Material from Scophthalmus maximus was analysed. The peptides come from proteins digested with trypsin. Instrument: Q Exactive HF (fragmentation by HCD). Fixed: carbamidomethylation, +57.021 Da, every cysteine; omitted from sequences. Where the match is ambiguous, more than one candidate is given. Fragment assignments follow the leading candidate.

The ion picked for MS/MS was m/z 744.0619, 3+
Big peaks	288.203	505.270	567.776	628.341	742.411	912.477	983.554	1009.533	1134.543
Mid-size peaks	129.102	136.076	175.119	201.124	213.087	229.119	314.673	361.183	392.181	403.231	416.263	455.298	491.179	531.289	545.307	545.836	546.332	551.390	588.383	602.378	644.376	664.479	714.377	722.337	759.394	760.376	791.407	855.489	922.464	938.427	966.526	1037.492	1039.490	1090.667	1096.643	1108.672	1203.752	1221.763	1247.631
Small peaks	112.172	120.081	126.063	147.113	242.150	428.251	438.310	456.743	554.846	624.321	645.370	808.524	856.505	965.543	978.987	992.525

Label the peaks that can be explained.
175.119 (y1 +R); 288.203 (y2 +L); 416.263 (y4 +AG); 545.307 (y5 +E); 644.376 (y6 +V); 759.394 (y7 +D); 922.464 (y8 +Y); 1037.492 (y9 +D); 1134.543 (y10 +P); 567.776 (y10²⁺); 1247.631 (y11 +I); 624.321 (y11²⁺); 455.298 (b4); 742.411 (b7 +TAD); 855.489 (b8 +L); 428.251 (b8²⁺); 983.554 (b9 +Q); 1096.643 (b10 +I); 965.543 (b9-H2O); 966.526 (b9-NH3); 242.150 (AGL internal); 491.179 (PDYD internal); 136.076 (immonium Y)

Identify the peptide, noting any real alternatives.
KNVITADLQIPDYDVEAGLR
ID confidence: confident
Lower-ranked matches: none found
Probable second peptide in the scan: KPVILLGSQATLPPTPVDDIR (3+), giving 403.231 (y3); 438.310 (b4); 551.390 (b5); 664.479 (b6); 714.377 (y6); 912.477 (y8); 1009.533 (y9); 1108.672 (b11); 1221.763 (b12)